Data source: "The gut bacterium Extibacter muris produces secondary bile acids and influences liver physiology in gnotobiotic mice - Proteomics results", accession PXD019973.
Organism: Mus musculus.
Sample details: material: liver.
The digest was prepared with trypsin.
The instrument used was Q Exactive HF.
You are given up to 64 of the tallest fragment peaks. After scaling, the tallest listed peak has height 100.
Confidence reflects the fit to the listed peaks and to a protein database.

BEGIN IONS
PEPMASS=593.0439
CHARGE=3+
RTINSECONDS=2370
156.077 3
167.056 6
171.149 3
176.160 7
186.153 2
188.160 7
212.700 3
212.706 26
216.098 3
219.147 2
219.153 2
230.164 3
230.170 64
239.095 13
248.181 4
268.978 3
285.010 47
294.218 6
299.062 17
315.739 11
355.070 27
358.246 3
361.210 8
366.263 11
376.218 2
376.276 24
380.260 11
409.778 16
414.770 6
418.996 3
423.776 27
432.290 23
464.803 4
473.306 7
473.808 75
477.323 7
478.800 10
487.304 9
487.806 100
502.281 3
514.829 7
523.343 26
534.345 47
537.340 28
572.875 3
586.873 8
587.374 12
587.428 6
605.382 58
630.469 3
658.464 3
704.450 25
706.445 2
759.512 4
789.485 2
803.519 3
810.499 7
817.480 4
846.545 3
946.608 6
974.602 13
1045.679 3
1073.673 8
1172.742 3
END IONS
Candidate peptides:
1) [+229.1629]-K[+229.1629]ATSQVVAGTK[+229.1629] (prob. 0.99)
PTMs: a TMT 6/10/11-plex tag on the N-terminus, a TMT 6/10/11-plex tag on K1 and a TMT 6/10/11-plex tag on K11
Molecular formula: C70[13C]12H144N17[15N]3O22
Cleavages seen: 10 of 10
Protein match: Kininogen-1 (Kng1, O08677)
Taxon: Mus musculus
Measured neutral mass: 1776.110 Da
Fragment ions: [(376.276, "y1 +K[+229.1629]"), (477.323, "y2 +T"), (534.345, "y3 +G"), (605.382, "y4 +A"), (704.450, "y5 +V"), (803.519, "y6 +V"), (587.428, "b1 +[+229.1629]-K[+229.1629]"), (294.218, "b1²⁺"), (658.464, "b2 +A"), (759.512, "b3 +T"), (380.260, "b3²⁺"), (846.545, "b4 +S"), (423.776, "b4²⁺"), (974.602, "b5 +Q"), (487.806, "b5²⁺"), (1073.673, "b6 +V"), (537.340, "b6²⁺"), (1172.742, "b7 +V"), (586.873, "b7²⁺"), (587.374, "y4-H2O"), (414.770, "b4-H2O²⁺"), (478.800, "b5-H2O²⁺"), (630.469, "a2"), (946.608, "a5"), (1045.679, "a6"), (216.098, "internal-SQ"), (230.170, "whole tag")]